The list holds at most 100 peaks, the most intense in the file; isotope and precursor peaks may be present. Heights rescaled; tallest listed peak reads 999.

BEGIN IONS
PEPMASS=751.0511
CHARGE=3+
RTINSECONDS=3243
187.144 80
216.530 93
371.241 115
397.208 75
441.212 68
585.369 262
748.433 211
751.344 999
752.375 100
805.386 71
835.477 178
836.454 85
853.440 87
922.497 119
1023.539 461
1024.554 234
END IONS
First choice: FSPALDQNGNAITSSYTLPVR (90%)
Calculated monoisotopic mass: 2250.1281 Da
Matched intensity: 44%
Neutral mass: 2250.131 Da
Order not shown by the fragments: F1-I12, T17-L18, P19-R21
Interpreted peaks:
* 371.241 = y3
* 397.208 = int PALD
* 585.369 = y5
* 748.433 = y6
* 835.477 = y7
* 922.497 = y8
* 1023.539 = y9

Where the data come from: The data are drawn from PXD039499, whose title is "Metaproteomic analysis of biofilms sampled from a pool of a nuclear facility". Sample conditions: organism: biofilm bacterial community (Sphingomonas, Caulobacter, Acidovorax); material: biofilm scraped from pool wall; setting: storage pool for radioactive materials in a nuclear facility. Protease for the digest: trypsin. Data were collected on Q Exactive HF.